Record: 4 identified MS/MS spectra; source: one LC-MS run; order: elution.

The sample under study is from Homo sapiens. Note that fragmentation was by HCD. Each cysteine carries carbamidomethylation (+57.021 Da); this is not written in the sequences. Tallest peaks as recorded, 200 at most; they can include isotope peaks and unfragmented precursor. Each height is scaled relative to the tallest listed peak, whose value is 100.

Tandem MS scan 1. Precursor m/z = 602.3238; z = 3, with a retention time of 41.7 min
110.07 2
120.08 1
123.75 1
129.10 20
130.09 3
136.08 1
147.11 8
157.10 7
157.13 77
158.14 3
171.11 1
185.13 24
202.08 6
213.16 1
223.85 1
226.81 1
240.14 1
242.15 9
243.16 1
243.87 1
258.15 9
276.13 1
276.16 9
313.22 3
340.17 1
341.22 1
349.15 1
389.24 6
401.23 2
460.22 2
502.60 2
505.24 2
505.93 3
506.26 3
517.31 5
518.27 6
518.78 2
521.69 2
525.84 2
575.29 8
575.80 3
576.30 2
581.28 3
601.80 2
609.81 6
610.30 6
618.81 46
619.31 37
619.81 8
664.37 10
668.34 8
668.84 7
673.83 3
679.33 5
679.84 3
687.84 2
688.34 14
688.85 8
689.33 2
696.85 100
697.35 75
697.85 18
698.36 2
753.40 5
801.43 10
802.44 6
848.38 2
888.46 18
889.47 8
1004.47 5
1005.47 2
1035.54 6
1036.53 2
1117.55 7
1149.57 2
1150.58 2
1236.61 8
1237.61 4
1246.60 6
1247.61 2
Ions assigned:
696.85	y12^2
157.13	internal-AL-CO
697.35	y12^2 M+1
618.81	y10^2
619.31	y10^2 M+1
185.13	internal-AL
129.10	y1-H2O
888.46	y7
697.85	y12^2 M+2
688.34	y12-NH3^2
664.37	y5
801.43	y6
276.16	y2
242.15	internal-QI
258.15	y2-H2O
1236.61	y10
668.34	y11^2
889.47	y7 M+1
575.29	y9^2
147.11	y1
619.81	y10^2 M+2
688.85	y12-NH3^2 M+1
668.84	y11^2 M+1
157.10	internal-GV
518.27	y8^2
610.30	y10-NH3^2
609.81	y10-H2O^2
202.08	internal-SN
389.24	y3
802.44	y6 M+1
1035.54	y8
517.31	y4
753.40	y13^2
1237.61	y10 M+1
158.14	internal-AL-CO M+1
130.09	y1-NH3
313.22	internal-KAL
575.80	y9^2 M+1
1149.57	y9
1036.53	y8 M+1
1150.58	y9 M+1
110.07	imm. H
576.30	y9^2 M+2
518.78	y8^2 M+1
349.15	internal-SNF
120.08	imm. F
243.16	internal-QI M+1
171.11	internal-LG
Proposed peptide: VKALGVSNFSHFQIEK picked at isotope +1 (90%)
Mods: none | Calculated monoisotopic mass: 1802.9679 Da | Backbone bonds with an ion: 13 of 15 | Measured neutral mass: 1803.950 Da (M+1 peak) | Order taken from the database: V1-A3

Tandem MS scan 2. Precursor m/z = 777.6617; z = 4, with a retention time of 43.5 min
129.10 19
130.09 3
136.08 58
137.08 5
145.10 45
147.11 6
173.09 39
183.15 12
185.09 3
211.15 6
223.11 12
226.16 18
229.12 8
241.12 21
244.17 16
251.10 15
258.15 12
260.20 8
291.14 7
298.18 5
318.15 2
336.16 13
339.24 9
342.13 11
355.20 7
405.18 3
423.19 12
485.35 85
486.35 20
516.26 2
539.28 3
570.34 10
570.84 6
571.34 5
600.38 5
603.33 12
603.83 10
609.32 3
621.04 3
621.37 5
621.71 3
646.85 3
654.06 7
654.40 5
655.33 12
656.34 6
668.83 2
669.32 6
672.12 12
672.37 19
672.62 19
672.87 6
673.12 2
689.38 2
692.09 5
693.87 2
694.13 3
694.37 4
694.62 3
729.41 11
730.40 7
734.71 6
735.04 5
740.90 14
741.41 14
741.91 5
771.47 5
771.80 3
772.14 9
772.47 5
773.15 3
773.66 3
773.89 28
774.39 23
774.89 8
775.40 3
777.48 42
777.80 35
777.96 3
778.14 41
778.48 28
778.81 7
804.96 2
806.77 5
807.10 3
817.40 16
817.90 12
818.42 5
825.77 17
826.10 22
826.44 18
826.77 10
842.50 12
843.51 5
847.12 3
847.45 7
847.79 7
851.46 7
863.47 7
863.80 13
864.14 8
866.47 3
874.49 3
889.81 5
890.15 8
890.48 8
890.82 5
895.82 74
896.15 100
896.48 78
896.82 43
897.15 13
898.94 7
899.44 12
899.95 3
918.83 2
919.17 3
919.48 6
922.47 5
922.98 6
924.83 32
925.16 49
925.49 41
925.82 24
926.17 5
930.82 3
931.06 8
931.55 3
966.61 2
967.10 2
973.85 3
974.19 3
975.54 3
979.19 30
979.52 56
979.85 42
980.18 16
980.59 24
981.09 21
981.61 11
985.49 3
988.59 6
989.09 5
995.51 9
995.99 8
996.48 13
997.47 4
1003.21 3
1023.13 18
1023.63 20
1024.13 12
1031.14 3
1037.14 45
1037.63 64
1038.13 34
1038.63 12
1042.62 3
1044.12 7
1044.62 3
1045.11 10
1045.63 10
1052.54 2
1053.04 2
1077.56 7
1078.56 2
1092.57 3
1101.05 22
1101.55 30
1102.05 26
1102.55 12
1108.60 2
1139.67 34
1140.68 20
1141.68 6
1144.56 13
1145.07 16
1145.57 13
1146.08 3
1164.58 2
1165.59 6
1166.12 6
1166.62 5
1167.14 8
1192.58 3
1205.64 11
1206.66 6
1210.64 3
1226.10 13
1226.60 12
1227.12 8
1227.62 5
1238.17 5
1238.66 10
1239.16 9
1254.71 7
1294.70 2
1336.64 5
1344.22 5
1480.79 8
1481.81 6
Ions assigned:
896.15	y24^3 M+1
485.35	y4
896.48	y24^3 M+2
895.82	y24^3
136.08	imm. Y
925.16	y25^3 M+1
145.10	a2
896.82	y24^3 M+3
925.49	y25^3 M+2
173.09	b2
1139.67	y10
924.83	y25^3
979.19	y26^3
925.82	y25^3 M+3
826.10	y22^3 M+1
486.35	y4 M+1
1140.68	y10 M+1
129.10	y1-H2O
826.44	y22^3 M+2
226.16	internal-KP
825.77	y22^3
251.10	internal-YS
740.90	y13^2
741.41	y13^2 M+1
863.80	y23^3 M+1
336.16	b3
655.33	internal-PSLLED
183.15	internal-PL-CO
223.11	internal-YS-CO
842.50	y7
423.19	b4
258.15	internal-LGS
729.41	y6
342.13	internal-PED
826.77	y22^3 M+3
570.34	y10^2
339.24	internal-PKI
864.14	y23^3 M+2
260.20	y2
1480.79	y13
863.47	y23^3
355.20	internal-KPE
1254.71	y11
1141.68	y10 M+2
1481.81	y13 M+1
147.11	y1
211.15	internal-PL
570.84	y10^2 M+1
1166.12	y20^2
656.34	internal-PSLLED M+1
806.77	y21^3
741.91	y13^2 M+2
843.51	y7 M+1
600.38	y5
137.08	imm. Y M+1
1166.62	y20^2 M+1
571.34	y10^2 M+2
298.18	internal-SPL
130.09	y1-NH3
405.18	b4-H2O
773.15	precursor-H2O^4
807.10	y21^3 M+1
1042.62	y9
185.09	internal-SP
694.13	y25^4 M+1
1294.70	y23^2
1108.60	y19-H2O^2
693.87	y25^4
804.96	y14^2
318.15	b3-H2O
Proposed peptide: TAYSPLGSPDRPWAKPEDPSLLEDPKIK (99%)
Mods: none | Calculated monoisotopic mass: 3106.5975 Da | Backbone bonds with an ion: 18 of 27 | Measured neutral mass: 3106.618 Da | Order taken from the database: T1-A2, P9-A14, P16-E17, S20-L21, P25-K26

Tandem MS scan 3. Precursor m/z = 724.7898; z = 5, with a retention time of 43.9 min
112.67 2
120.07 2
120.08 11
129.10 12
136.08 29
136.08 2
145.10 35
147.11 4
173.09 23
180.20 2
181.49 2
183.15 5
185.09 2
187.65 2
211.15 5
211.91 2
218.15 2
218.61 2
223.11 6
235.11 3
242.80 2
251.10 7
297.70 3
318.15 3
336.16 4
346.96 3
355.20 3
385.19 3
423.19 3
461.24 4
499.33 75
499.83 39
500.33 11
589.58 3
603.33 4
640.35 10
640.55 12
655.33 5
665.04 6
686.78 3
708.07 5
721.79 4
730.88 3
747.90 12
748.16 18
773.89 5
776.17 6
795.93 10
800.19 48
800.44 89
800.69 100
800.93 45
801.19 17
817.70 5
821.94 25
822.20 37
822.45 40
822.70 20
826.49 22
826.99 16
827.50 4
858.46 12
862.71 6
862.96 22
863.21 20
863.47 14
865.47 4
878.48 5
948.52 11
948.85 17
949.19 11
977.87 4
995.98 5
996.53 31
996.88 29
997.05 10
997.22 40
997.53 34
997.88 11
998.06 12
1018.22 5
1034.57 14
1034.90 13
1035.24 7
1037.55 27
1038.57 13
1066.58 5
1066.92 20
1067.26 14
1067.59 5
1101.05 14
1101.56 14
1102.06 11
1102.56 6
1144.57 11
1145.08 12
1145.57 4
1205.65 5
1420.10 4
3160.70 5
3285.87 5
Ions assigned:
499.33	y9^2
499.83	y9^2 M+1
145.10	y3^2
996.53	y27^3
136.08	imm. Y
173.09	b2
826.49	y15^2
826.99	y15^2 M+1
129.10	y1-H2O
500.33	y9^2 M+2
948.52	y17^2
997.05	y18^2
665.04	y18^3
655.33	internal-PSLLED
1066.58	y29^3
336.16	b3
461.24	internal-YSPL
147.11	y1
318.15	b3-H2O
423.19	b4
355.20	internal-KPE
218.15	y2
Proposed peptide: TAYSPLGSPDRPWAKPEDPSLLEDPKIKEIAAK (90%)
Mods: none | Calculated monoisotopic mass: 3618.8934 Da | Backbone bonds with an ion: 11 of 32 | Measured neutral mass: 3618.913 Da | Order taken from the database: T1-A2, P5-L6, G7-K15, E17-D18, P19-D24, P25-I30

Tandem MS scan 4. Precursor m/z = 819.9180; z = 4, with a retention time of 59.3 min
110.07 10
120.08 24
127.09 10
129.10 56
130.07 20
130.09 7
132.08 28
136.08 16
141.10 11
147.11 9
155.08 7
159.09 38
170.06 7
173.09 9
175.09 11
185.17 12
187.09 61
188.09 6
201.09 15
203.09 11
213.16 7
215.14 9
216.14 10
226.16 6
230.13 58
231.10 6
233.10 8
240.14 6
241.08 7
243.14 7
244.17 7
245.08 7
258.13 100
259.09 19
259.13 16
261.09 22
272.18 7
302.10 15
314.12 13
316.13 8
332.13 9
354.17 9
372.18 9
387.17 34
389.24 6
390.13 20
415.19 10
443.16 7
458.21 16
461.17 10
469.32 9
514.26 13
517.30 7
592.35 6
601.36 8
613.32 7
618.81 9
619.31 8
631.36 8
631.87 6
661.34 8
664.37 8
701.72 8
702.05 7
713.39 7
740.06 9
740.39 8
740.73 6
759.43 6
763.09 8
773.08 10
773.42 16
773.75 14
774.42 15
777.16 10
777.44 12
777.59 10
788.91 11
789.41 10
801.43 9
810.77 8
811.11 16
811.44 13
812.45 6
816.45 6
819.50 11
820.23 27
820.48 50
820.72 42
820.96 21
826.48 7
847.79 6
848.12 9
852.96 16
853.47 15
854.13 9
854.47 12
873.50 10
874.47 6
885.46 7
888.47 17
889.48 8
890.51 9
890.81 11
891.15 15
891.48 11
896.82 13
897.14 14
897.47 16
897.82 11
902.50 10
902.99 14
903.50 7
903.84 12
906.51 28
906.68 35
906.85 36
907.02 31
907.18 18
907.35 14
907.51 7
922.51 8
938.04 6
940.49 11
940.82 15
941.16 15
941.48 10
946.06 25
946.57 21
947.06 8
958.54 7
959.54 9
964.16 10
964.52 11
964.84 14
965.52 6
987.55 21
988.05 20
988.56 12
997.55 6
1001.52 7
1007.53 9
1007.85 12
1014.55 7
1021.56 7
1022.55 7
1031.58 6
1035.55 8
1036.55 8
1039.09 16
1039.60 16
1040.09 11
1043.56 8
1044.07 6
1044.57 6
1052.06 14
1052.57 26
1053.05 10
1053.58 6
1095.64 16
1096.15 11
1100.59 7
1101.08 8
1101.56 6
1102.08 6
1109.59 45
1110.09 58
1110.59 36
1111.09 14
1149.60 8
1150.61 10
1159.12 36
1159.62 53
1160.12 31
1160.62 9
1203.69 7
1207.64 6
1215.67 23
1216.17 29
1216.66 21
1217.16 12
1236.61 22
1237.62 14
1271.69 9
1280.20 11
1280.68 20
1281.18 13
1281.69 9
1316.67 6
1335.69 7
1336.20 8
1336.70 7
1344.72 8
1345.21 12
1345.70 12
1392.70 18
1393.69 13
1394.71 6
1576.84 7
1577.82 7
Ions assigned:
258.13	b2
230.13	a2
1110.09	y20^2 M+1
129.10	y1-H2O
1159.62	y21^2 M+1
1109.59	y20^2
159.09	imm. W
1159.12	y21^2
1110.59	y20^2 M+2
387.17	b3
1160.12	y21^2 M+2
1216.17	y22^2 M+1
1052.57	y19^2 M+1
120.08	imm. F
1215.67	y22^2
261.09	internal-ME
1236.61	y10
1216.66	y22^2 M+2
987.55	y18^2
988.05	y18^2 M+1
390.13	internal-MEE
130.07	y2-NH3^2
259.09	internal-EE
1392.70	y12
888.47	y7
773.42	y21^3 M+1
811.11	y22^3 M+1
458.21	b4
259.13	b2 M+1
852.96	y15^2
941.16	y25^3 M+2
302.10	internal-DEG
940.82	y25^3 M+1
201.09	internal-EA
853.47	y15^2 M+1
1052.06	y19^2
773.75	y21^3 M+2
1111.09	y20^2 M+3
314.12	internal-EAM-H2O
811.44	y22^3 M+2
896.82	y24^3
185.17	internal-LV-CO
1217.16	y22^2 M+3
988.56	y18^2 M+2
175.09	internal-AM-CO
1280.20	y23^2
788.91	y14^2
203.09	internal-AM
940.49	y25^3
1150.61	y21-NH3^2
461.17	internal-EAME
964.16	y26^3
415.19	internal-DEGL
773.08	y21^3
110.07	imm. H
789.41	y14^2 M+1
902.50	y16^2
372.18	internal-EEL
332.13	internal-EAM
147.11	y1
215.14	internal-EL-CO
1160.62	y21^2 M+3
801.43	y6
1271.69	y23-NH3^2
173.09	internal-EA-CO
618.81	y10^2
740.06	y20^3
354.17	internal-EEL-H2O
810.77	y22^3
233.10	internal-ME-CO
701.72	y19^3
1035.55	y8
740.39	y20^3 M+1
664.37	y5
889.48	y7 M+1
619.31	y10^2 M+1
1101.08	y20-H2O^2 M+1
316.13	internal-WE
1344.72	y24^2
1043.56	y19-NH3^2
1036.55	y8 M+1
245.08	internal-DE
1576.84	y14
243.14	internal-EL
1335.69	y11
130.09	y1-NH3
213.16	internal-LV
1336.70	y11 M+1
517.30	y4
1100.59	y20-H2O^2
241.08	internal-EE-H2O
702.05	y19^3 M+1
1044.07	y19-NH3^2 M+1
740.73	y20^3 M+2
1044.57	y19-NH3^2 M+2
231.10	internal-EE-CO
389.24	y3
Proposed peptide: AWEAMEELVDEGLVKALGVSNFSHFQIEK (99%)
Mods: none | Calculated monoisotopic mass: 3275.6173 Da | Backbone bonds with an ion: 23 of 28 | Measured neutral mass: 3275.643 Da | Order taken from the database: A1-W2, G12-L13, A16-L17, S20-N21, I27-E28